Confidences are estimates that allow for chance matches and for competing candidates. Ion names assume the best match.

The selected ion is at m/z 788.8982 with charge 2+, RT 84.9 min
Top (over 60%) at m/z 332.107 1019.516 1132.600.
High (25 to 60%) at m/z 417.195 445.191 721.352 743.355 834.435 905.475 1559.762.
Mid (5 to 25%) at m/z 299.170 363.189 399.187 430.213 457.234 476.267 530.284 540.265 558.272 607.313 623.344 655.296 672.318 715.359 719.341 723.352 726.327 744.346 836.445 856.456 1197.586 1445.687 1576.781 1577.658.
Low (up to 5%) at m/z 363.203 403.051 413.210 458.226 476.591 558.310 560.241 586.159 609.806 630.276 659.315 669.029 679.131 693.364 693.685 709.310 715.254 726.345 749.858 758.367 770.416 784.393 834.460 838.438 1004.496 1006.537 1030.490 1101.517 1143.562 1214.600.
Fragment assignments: 299.17 (internal LNA), 332.11 (b3), 363.19 (y3), 413.21 (internal NALN), 417.20 (a4), 430.21 (internal ALNM), 445.19 (b4), 476.27 (y4), 530.28 (a5), 540.27 (b5-H2O), 558.27 (b5), 607.31 (y5), 623.34 (y11++), 655.30 (b6-NH3), 672.32 (b6), 715.36 (a7), 721.35 (y6), 726.33 (b7-NH3), 743.36 (b7), 834.44 (y7), 838.44 (b8-H2O), 905.48 (y8), 1019.52 (y9), 1101.52 (b10), 1132.60 (y10), 1197.59 (b11-NH3), 1214.60 (b11), 1576.78 (precursor)
Suggested sequence: TDDILNALNMISEK, probability 99%
Chemical formula: C66H113N17O25S
Precursor mass error: +0.3 ppm
Backbone bonds with an ion: 9 of 13
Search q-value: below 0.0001
Residues whose order the peaks leave open: T1-D3, S12-K14

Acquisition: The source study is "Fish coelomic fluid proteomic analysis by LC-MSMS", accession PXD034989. Digestion: trypsin. Spectra were acquired on timsTOF Pro.